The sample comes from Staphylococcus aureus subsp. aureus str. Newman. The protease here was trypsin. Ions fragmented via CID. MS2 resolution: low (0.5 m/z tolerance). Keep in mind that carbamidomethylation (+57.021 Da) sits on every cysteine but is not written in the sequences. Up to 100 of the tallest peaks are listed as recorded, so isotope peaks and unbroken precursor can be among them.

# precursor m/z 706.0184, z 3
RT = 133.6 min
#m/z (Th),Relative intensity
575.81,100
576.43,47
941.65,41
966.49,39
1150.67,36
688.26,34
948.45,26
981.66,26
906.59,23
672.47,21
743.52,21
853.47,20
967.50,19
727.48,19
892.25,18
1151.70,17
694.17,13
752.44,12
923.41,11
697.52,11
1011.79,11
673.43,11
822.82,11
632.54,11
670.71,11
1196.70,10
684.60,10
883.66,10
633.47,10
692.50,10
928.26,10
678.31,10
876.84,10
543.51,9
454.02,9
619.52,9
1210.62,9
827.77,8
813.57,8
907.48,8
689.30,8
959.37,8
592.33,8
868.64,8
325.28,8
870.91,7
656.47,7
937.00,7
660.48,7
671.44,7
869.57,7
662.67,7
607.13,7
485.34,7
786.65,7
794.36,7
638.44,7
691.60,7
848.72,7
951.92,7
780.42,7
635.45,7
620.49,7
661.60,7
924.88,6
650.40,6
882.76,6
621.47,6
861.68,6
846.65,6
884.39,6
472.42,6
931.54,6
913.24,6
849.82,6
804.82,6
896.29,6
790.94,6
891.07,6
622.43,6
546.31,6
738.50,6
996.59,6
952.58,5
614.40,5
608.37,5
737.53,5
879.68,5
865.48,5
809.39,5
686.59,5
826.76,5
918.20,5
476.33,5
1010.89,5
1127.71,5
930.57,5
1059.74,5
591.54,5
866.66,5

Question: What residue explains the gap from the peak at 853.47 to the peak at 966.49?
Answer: The residue mass of leucine or isoleucine (L/I) is 113.08, which matches the gap of 113.02.

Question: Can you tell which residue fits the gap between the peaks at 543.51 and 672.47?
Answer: Gap of 128.96 observed, consistent with residue mass 129.04 for glutamate (E).

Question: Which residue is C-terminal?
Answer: K = lysine.

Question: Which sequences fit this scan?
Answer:
* AYVSSETDIPFYAEAFGIK[+8.0142] (0.99)

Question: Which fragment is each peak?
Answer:
325.28,y3
454.02,y8++
472.42,y4
543.51,y5
575.81,y10++
632.54,y11++
672.47,y6
673.43,y6 isotope
738.50,b7
743.52,y7
822.82,b15++
853.47,b8
892.25,y16++
906.59,y8
907.48,y8 isotope
941.65,y17++
966.49,b9
967.50,b9 isotope
981.66,b18++
1150.67,y10
1151.70,y10 isotope
1210.62,b11